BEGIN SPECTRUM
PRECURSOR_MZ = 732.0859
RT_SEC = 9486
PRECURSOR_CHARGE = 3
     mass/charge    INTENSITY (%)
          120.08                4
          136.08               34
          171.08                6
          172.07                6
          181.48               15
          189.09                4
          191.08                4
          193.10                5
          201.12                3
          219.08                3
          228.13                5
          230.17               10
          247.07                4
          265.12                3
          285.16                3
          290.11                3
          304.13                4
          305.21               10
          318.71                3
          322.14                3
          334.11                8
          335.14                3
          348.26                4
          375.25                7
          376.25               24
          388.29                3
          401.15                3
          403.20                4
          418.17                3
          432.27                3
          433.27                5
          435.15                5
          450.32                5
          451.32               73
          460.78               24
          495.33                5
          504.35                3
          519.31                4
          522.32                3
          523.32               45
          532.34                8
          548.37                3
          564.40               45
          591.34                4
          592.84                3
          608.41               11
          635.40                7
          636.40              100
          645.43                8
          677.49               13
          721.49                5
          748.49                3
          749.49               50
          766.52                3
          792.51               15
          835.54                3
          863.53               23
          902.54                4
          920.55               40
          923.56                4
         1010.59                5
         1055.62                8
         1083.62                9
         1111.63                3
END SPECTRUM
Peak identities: 636.40 is b(3), 451.32 is y(1), 749.49 is b(4), 523.32 is b(2), 564.40 is y(2), 920.55 is b(6), 136.08 is imm. Y, 376.25 is b(1), 863.53 is b(5), 792.51 is y(4), 677.49 is y(3), 608.41 is a(3), 305.21 is intact tag, 1083.62 is b(7), 334.11 is int(SMD), 1055.62 is a(7), 172.07 is int(NG), 171.08 is int(TS-H2O), 721.49 is a(4), 495.33 is a(2), 1010.59 is y(6), 228.13 is int(IN), 435.15 is int(TSMD), 348.26 is a(1), 189.09 is int(TS), 247.07 is int(MD), 191.08 is int(SM-CO), 902.54 is b(6)-H2O, 923.56 is y(5), 120.08 is imm. F, 304.13 is int(GYT-H2O), 322.14 is int(GYT), 219.08 is int(SM), 285.16 is int(ING), 335.14 is int(NGY), 1111.63 is y(7), 265.12 is int(YT), 835.54 is a(5)
ID: [TMTpro]-AFLINGYTSMDLLK[TMTpro] [confident, 99%]
Molecular formula: C89[13C]14H166N18[15N]4O27S; Theoretical neutral mass: 2193.2365 Da; Precursor error: -0.3 ppm; Share of listed intensity explained: 80%; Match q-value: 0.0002; Measured neutral mass: 2193.236 Da; Order not fixed by the main ion series: none

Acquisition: Species listed for the study: Homo sapiens and Mus musculus. Recorded for this sample: run type: fraction series; material: hippocampus; tmt channels: wild type and Crbn knockout mice (4 each); fraction: 10. Enzyme: trypsin. Instrument and fragmentation method: Orbitrap Eclipse, HCD.